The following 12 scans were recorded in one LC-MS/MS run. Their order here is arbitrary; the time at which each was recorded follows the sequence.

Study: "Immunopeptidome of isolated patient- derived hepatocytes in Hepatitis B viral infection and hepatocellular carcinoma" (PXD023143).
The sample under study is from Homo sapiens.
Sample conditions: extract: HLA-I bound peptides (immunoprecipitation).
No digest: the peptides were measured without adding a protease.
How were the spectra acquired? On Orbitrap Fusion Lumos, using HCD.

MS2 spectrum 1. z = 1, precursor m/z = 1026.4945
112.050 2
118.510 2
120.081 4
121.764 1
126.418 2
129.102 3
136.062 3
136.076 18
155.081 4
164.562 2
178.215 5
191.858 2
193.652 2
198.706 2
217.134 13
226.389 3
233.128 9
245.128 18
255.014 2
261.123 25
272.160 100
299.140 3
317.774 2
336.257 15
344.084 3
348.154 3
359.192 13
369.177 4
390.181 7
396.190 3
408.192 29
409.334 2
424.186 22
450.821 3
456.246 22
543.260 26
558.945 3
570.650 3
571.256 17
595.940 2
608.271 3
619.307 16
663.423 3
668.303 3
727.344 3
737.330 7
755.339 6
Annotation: 272.160 (y3), 359.192 (y4), 456.246 (y5), 619.307 (y6), 245.128 (b2), 408.192 (b3), 571.256 (b4), 668.303 (b5), 755.339 (b6), 737.330 (b6-H2O), 217.134 (a2), 543.260 (a4), 727.344 (a6), 155.081 (int(PG)), 233.128 (int(PY-CO)), 261.123 (int(PY)), 348.154 (int(YPS)), 424.186 (int(PYY)), 608.271 (int(PYYPS)), 120.081 (imm(F)), 136.076 (imm(Y))
Peptide call: FPYYPSPGV (near certain)
RT (min): 72.9

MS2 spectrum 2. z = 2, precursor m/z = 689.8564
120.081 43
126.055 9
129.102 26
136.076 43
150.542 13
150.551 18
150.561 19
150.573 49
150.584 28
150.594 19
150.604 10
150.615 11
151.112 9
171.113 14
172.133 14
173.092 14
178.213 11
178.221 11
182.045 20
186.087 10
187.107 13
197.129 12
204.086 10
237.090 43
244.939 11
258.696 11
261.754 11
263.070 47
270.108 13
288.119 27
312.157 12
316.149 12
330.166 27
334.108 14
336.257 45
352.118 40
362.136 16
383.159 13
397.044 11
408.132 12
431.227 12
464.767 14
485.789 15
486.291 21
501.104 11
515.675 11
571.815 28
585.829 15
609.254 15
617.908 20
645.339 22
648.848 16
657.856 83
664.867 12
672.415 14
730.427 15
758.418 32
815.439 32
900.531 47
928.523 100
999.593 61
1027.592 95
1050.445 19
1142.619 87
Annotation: 237.090 (y2), 352.118 (y3), 645.339 (b5), 758.418 (b6), 815.439 (b7), 928.523 (b8), 464.767 (b8++), 1027.592 (b9), 1142.619 (b10), 571.815 (b10++), 173.092 (y2-CH4SO), 288.119 (y3-CH4SO), 334.108 (y3-H2O), 730.427 (a6), 900.531 (a8), 999.593 (a9), 657.856 (parent-CH4SO++), 362.136 (int(VDM[Oxidation])), 136.076 (imm(Y))
Peptide call: YPREVLGLVDM[Oxidation]A (near certain)
RT (min): 68.2

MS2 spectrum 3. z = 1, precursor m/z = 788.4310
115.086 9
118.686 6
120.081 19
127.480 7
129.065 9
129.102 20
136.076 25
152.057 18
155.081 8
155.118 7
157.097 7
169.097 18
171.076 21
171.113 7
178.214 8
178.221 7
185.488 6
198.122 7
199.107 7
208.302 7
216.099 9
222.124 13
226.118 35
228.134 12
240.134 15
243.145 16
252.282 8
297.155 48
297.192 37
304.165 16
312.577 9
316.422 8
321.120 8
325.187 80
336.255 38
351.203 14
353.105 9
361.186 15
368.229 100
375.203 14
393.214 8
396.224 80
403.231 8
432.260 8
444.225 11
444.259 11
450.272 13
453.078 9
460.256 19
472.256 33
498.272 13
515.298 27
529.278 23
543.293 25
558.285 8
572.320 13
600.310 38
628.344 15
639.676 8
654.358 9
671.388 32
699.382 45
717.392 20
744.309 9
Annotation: 393.214 (y4), 717.392 (y8), 169.097 (b2), 240.134 (b3), 297.155 (b4), 396.224 (b5), 543.293 (b6), 600.310 (b7), 699.382 (b8), 171.113 (y2-H2O), 228.134 (y3-H2O), 375.203 (y4-H2O), 368.229 (a5), 515.298 (a6), 572.320 (a7), 671.388 (a8), 226.118 (int(PAG)), 304.165 (int(GVF)), 325.187 (int(PAGV)), 361.186 (int(GVFG)), 403.231 (int(VFGV)), 472.256 (int(PAGVF)), 529.278 (int(PAGVFG)), 120.081 (imm(F))
Peptide call: APAGVFGVA (near certain)
RT (min): 66.7

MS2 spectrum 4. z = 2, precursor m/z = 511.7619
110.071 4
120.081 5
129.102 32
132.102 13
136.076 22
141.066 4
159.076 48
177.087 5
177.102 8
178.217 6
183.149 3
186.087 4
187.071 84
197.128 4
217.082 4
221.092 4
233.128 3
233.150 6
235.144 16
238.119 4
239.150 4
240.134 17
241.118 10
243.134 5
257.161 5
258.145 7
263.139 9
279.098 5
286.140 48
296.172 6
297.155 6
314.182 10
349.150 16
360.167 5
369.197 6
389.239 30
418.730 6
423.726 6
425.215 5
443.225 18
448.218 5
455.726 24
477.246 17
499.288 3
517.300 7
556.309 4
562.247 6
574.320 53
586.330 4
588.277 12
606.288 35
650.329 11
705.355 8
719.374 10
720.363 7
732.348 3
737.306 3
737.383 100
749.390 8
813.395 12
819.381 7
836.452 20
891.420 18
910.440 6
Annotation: 132.102 (y1), 389.239 (y3), 517.300 (y4), 574.320 (y5), 737.383 (y6), 369.197 (y6++), 836.452 (y7), 418.730 (y7++), 187.071 (b2), 286.140 (b3), 891.420 (b8), 243.134 (y2-H2O), 499.288 (y4-H2O), 556.309 (y5-H2O), 719.374 (y6-H2O), 720.363 (y6-NH3), 159.076 (a2), 258.145 (a3), 186.087 (int(GQ)), 221.092 (int(YG)), 235.144 (int(VY-CO)), 257.161 (int(QK)), 263.139 (int(VY)), 314.182 (int(GQK)), 349.150 (int(YGQ)), 443.225 (int(GQKE)), 448.218 (int(VYGQ)), 477.246 (int(YGQK)), 136.076 (imm(Y))
Peptide call: DAVYGQKEI (near certain)
RT (min): 42.5

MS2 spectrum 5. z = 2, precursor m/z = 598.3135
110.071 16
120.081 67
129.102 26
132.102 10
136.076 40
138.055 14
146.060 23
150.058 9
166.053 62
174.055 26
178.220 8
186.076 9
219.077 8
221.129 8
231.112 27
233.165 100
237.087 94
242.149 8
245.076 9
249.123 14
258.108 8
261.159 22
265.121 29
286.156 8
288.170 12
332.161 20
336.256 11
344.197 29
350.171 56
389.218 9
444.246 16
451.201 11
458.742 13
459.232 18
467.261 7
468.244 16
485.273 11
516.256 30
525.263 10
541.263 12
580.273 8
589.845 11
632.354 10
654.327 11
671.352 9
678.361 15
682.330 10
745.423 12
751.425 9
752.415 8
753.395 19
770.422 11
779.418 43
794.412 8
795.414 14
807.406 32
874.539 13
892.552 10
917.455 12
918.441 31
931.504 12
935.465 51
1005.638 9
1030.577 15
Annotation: 166.053 (y1), 265.121 (y2), 451.201 (y3), 678.361 (y5), 807.406 (y6), 935.465 (y7), 261.159 (b2), 389.218 (b3), 745.423 (b6), 931.504 (b7), 1030.577 (b8), 917.455 (y7-H2O), 918.441 (y7-NH3), 459.232 (y7-H2O++), 233.165 (a2), 242.149 (int(LQ)), 258.108 (int(QE)), 286.156 (int(VW)), 485.273 (int(QEKV)), 120.081 (imm(F))
Peptide call: FLQEKVWVM[Oxidation] (near certain)
RT (min): 62.8

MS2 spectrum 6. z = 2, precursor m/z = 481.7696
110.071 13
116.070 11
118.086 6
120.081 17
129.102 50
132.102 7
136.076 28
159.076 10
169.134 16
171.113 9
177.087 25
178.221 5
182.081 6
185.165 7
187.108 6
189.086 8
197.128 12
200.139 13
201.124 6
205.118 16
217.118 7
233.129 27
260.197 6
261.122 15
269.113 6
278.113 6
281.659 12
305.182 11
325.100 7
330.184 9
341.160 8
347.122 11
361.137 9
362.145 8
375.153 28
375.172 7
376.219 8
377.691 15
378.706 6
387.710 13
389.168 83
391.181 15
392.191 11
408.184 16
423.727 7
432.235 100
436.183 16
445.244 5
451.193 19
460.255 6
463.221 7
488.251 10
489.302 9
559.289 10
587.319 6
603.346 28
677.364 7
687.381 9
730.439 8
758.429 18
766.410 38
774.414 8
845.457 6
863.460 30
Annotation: 177.087 (y2), 305.182 (y3), 376.219 (y4), 489.302 (y5), 603.346 (y6), 766.410 (y7), 863.460 (y8), 432.235 (y8++), 197.128 (b2), 587.319 (b5), 159.076 (y2-H2O), 845.457 (y8-H2O), 169.134 (a2), 488.251 (int(PYNL)), 559.289 (int(PYNLA)), 687.381 (int(PYNLAK)), 136.076 (imm(Y))
Peptide call: VPYNLAKSA (near certain)
RT (min): 43.0

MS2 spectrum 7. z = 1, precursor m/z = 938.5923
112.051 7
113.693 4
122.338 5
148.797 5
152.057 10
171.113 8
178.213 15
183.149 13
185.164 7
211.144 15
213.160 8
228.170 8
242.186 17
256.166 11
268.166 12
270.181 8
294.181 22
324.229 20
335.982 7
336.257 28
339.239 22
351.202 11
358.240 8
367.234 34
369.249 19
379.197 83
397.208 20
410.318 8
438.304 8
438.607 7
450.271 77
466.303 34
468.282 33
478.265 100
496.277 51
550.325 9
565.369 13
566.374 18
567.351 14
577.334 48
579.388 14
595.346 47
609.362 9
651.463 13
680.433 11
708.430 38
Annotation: 211.144 (b2), 268.166 (b3), 397.208 (b4), 496.277 (b5), 595.346 (b6), 708.430 (b7), 213.160 (y2-H2O), 379.197 (b4-H2O), 478.265 (b5-H2O), 577.334 (b6-H2O), 183.149 (a2), 468.282 (a5), 567.351 (a6), 680.433 (a7)
Peptide call: IPGEVVLVL (very likely)
RT (min): 97.3

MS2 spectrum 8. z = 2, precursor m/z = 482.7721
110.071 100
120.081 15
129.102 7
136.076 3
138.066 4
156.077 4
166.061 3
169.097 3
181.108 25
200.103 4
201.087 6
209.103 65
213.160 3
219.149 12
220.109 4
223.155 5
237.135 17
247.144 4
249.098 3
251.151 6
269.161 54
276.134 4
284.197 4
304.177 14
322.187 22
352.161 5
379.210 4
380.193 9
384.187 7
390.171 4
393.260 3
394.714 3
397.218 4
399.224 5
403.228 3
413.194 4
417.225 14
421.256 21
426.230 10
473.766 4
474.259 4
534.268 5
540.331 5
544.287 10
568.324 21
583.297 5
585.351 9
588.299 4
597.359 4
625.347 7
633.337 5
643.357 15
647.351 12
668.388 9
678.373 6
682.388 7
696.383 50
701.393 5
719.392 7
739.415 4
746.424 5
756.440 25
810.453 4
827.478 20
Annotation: 269.161 (y2), 397.218 (y3), 544.287 (y4), 643.357 (y5), 756.440 (y6), 827.478 (y7), 209.103 (b2), 322.187 (b3), 421.256 (b4), 568.324 (b5), 696.383 (b6), 417.225 (b7++), 251.151 (y2-H2O), 379.210 (y3-H2O), 380.193 (y3-NH3), 739.415 (y6-NH3), 810.453 (y7-NH3), 304.177 (b3-H2O), 678.373 (b6-H2O), 181.108 (a2), 393.260 (a4), 540.331 (a5), 668.388 (a6), 473.766 (parent-H2O++), 474.259 (parent-NH3++), 213.160 (int(IV)), 219.149 (int(VF-CO)), 247.144 (int(VF)), 276.134 (int(FQ)), 284.197 (int(AIV)), 413.194 (int(FQH)), 110.071 (imm(H)), 120.081 (imm(F))
Peptide call: HAIVFQHI (near certain)
RT (min): 49.7

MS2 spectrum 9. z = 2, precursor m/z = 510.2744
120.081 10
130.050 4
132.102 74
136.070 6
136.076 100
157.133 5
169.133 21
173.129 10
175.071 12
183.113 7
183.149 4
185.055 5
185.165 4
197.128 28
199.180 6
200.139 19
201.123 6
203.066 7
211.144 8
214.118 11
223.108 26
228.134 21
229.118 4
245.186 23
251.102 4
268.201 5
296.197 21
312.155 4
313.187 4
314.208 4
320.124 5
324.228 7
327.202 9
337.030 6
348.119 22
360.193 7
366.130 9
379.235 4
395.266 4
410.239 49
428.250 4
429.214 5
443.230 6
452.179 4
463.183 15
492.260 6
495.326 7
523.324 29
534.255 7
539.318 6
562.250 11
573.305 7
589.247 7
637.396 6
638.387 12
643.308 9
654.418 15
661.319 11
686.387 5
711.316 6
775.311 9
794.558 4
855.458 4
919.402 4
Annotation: 132.102 (y1), 245.186 (y2), 654.418 (y6), 203.066 (b2), 366.130 (b3), 463.183 (b4), 562.250 (b5), 661.319 (b6), 637.396 (y6-NH3), 185.055 (b2-H2O), 348.119 (b3-H2O), 643.308 (b6-H2O), 175.071 (a2), 534.255 (a5), 169.133 (int(PV-CO)), 197.128 (int(PV)), 200.139 (int(NL-CO)), 214.118 (int(VN)), 223.108 (int(SY-CO)), 228.134 (int(NL)), 251.102 (int(SY)), 296.197 (int(PVV)), 313.187 (int(VVN)), 327.202 (int(VNL)), 360.193 (int(YPV)), 410.239 (int(PVVN)), 523.324 (int(PVVNL)), 136.076 (imm(Y))
Peptide call: DSYPVVNLI (near certain)
RT (min): 86.8

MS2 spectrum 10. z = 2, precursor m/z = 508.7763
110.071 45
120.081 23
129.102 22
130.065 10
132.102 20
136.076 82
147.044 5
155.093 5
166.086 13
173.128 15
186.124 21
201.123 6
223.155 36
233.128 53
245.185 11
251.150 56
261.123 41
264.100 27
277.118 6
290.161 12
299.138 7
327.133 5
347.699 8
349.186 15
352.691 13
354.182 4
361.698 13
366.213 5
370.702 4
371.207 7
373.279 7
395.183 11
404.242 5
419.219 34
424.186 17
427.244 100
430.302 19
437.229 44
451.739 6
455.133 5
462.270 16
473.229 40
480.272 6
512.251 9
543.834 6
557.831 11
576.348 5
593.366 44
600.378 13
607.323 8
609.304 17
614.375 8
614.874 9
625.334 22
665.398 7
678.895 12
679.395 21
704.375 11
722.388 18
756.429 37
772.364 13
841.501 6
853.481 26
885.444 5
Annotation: 132.102 (y1), 245.185 (y2), 373.279 (y3), 430.302 (y4), 593.366 (y5), 756.429 (y6), 853.481 (y7), 427.244 (y7++), 261.123 (b2), 424.186 (b3), 772.364 (b6), 885.444 (b7), 233.128 (a2), 349.186 (int(YGK)), 462.270 (int(YGKL)), 512.251 (int(YYGK)), 609.304 (int(PYYGK)), 722.388 (int(PYYGKL)), 136.076 (imm(Y))
Peptide call: YPYYGKLL (near certain)
RT (min): 66.4

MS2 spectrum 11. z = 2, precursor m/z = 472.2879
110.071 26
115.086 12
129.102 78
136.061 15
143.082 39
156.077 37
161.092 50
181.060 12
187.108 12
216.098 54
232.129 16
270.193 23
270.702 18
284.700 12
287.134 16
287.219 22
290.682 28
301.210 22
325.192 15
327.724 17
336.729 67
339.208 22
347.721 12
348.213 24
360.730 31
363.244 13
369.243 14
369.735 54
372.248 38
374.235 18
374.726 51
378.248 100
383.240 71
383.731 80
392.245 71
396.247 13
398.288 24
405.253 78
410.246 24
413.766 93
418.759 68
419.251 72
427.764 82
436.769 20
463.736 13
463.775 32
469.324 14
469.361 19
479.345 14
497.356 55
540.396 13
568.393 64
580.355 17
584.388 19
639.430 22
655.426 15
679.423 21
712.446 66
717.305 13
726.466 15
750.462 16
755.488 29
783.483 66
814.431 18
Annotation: 161.092 (y2), 232.129 (y3), 270.193 (b2), 398.288 (b3), 497.356 (b4), 584.388 (b5), 712.446 (b6), 783.483 (b7), 392.245 (b7++), 427.764 (b8++), 143.082 (y2-H2O), 479.345 (b4-H2O), 347.721 (b6-H2O++), 348.213 (b6-NH3++), 383.240 (b7-H2O++), 383.731 (b7-NH3++), 418.759 (b8-H2O++), 419.251 (b8-NH3++), 469.361 (a4), 755.488 (a7), 463.775 (parent-NH3++), 287.134 (int(SQA))
Peptide call: RIKVSQAAA (near certain)
RT (min): 23.6

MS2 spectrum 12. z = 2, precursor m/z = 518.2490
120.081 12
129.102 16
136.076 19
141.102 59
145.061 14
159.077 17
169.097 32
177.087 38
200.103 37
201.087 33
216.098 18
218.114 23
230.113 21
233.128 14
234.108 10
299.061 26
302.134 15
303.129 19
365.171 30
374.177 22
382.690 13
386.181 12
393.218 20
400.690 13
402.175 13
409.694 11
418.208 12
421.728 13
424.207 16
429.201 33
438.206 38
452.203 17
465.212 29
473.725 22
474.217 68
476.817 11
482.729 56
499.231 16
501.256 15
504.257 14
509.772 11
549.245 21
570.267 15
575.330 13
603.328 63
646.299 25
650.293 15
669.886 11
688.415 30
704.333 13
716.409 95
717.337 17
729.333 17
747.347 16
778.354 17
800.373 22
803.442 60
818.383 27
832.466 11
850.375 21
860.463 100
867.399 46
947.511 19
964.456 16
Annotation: 218.114 (y2), 704.333 (y6), 867.399 (y7), 964.456 (y8), 482.729 (y8++), 169.097 (b2), 570.267 (b5), 717.337 (b6), 818.383 (b7), 409.694 (b7++), 473.725 (b8++), 200.103 (y2-H2O), 201.087 (y2-NH3), 302.134 (y3-NH3), 850.375 (y7-NH3), 474.217 (y8-NH3++), 800.373 (b7-H2O), 400.690 (b7-H2O++), 465.212 (b8-NH3++), 141.102 (a2), 386.181 (int(THF)), 402.175 (int(YTH)), 499.231 (int(PYTH)), 549.245 (int(YTHF)), 646.299 (int(PYTHF)), 747.347 (int(PYTHFT)), 120.081 (imm(F)), 136.076 (imm(Y))
Peptide call: APYTHFTQA (near certain)
RT (min): 43.1